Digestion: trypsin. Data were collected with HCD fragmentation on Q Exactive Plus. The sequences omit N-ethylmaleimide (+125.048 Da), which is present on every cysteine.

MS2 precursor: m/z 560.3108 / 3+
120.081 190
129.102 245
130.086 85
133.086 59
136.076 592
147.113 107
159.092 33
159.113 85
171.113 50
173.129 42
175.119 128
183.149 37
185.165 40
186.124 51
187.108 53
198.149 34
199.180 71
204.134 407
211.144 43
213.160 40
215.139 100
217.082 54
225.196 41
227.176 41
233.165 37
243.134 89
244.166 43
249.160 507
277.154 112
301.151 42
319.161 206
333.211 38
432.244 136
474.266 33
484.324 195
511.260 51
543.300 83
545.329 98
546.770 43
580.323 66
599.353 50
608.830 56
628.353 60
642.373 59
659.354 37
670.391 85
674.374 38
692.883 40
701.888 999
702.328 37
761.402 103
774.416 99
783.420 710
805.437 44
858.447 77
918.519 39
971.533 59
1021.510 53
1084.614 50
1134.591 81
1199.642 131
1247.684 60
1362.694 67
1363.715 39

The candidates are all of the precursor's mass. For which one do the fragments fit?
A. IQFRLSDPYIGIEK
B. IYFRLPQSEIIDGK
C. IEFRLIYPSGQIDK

Selected: B, IYFRLPQSEIIDGK. Matched b and y ion counts: 6 for A, 15 for B and 3 for C.

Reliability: confident, 99%
Ion assignments: y1+ = 147.113, y2+ = 204.134, y3+ = 319.161, y4+ = 432.244, y5+ = 545.329, y6+ = 674.374, y7+ = 761.402, y11++ = 628.353, y12++ = 701.888, y13++ = 783.420, b2+ = 277.154, b4+ = 580.323, b7+ = 918.519, b9+ = 1134.591, b10+ = 1247.684, y1-H2O+ = 129.102, y1-NH3+ = 130.086, y2-H2O+ = 186.124, y2-NH3+ = 187.108, y3-H2O+ = 301.151, y12-H2O++ = 692.883, y13-H2O++ = 774.416, a2+ = 249.160, int LP-CO = 183.149, int II-CO = 199.180, int LP = 211.144, int EI-CO = 215.139, int SE = 217.082, int II = 227.176, int EI = 243.134, F immonium = 120.081, Y immonium = 136.076